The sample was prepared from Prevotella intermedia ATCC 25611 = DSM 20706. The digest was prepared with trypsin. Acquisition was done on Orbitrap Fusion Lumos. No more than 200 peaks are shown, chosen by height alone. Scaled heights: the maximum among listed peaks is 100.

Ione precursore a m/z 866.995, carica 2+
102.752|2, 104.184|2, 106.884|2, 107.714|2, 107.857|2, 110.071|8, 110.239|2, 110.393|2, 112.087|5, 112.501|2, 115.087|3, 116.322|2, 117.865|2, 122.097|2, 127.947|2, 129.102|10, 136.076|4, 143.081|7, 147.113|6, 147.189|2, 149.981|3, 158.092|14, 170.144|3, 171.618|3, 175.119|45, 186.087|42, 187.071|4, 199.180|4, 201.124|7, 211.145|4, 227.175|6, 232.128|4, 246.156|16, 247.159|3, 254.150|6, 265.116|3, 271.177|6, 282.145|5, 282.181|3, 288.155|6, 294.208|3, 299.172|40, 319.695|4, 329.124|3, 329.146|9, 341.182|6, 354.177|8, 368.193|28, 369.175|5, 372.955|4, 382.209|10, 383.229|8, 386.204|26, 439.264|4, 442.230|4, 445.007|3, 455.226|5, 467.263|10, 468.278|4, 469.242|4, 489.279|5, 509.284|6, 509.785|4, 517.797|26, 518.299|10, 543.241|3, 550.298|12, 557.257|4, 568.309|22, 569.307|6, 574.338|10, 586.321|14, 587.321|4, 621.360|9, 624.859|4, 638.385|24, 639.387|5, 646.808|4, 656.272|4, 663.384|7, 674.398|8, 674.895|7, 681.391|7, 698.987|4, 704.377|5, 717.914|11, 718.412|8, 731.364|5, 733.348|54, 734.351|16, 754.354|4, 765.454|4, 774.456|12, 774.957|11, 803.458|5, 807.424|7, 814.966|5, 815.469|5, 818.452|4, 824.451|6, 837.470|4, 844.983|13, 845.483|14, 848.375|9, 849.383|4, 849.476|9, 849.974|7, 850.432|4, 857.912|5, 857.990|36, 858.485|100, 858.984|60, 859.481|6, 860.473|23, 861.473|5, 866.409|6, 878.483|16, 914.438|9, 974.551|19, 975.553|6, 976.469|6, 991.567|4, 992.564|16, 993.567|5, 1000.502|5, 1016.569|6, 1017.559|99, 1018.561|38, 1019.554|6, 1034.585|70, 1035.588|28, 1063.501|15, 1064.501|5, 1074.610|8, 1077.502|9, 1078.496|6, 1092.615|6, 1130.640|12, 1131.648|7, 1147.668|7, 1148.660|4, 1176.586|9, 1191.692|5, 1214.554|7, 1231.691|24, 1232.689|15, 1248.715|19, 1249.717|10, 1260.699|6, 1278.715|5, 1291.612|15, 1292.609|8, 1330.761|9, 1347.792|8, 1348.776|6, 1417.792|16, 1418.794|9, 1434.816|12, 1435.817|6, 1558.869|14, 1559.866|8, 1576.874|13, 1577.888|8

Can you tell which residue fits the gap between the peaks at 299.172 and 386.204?
Observed difference: 87.032. Matching residue: serine (S). Residue mass: 87.032.

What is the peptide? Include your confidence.
NALSVTIPLGEGIHRR (prob. 99%)

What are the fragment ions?
110.071 is H immonium, 112.087 is R-NH3 immonium, 158.092 is a2+, 175.119 is y1+, 186.087 is b2+, 187.071 is internal GE, 201.124 is internal LS, 211.145 is internal IP, 271.177 is a3+, 282.145 is b3-NH3+, 288.155 is internal SVT, 299.172 is b3+, 368.193 is b4-H2O+, 369.175 is b4-NH3+, 386.204 is b4+, 467.263 is b5-H2O+, 468.278 is y3+, 509.284 is y9-NH3++, 509.785 is y9-NH3++ M+1, 517.797 is y9++, 518.299 is y9++ M+1, 568.309 is b6-H2O+, 569.307 is b6-H2O+ M+1, 574.338 is y10++, 586.321 is b6+, 587.321 is b6+ M+1, 621.360 is y5-NH3+, 624.859 is y11++, 638.385 is y5+, 639.387 is y5+ M+1, 674.398 is y12++, 674.895 is y12++ M+1, 681.391 is b7-H2O+, 717.914 is y13++, 718.412 is y13++ M+1, 765.454 is y14-H2O++, 774.456 is y14++, 774.957 is y14++ M+1, 807.424 is y7-NH3+, 824.451 is y7+, 857.990 is prec-H2O++, 858.485 is prec-NH3++, 858.984 is prec-NH3++ M+1, 859.481 is prec-NH3++ M+2, 1016.569 is y9-H2O+, 1017.559 is y9-NH3+, 1018.561 is y9-NH3+ M+1, 1034.585 is y9+, 1035.588 is y9+ M+1, 1130.640 is y10-NH3+, 1131.648 is y10-NH3+ M+1, 1147.668 is y10+, 1231.691 is y11-NH3+, 1232.689 is y11-NH3+ M+1, 1248.715 is y11+, 1249.717 is y11+ M+1, 1330.761 is y12-NH3+, 1347.792 is y12+, 1417.792 is y13-NH3+, 1418.794 is y13-NH3+ M+1, 1434.816 is y13+, 1435.817 is y13+ M+1, 1558.869 is b15+, 1559.866 is b15+ M+1
Probable second peptide in the scan: AAEGIDLSKDPMAMQR (2+), giving 143.081 is b2+, 329.146 is b4+, 442.230 is b5+, 557.257 is b6+, 733.348 is y6+, 848.375 is y7+, 976.469 is y8+, 1000.502 is b10+, 1063.501 is y9+, 1176.586 is y10+, 1291.612 is y11+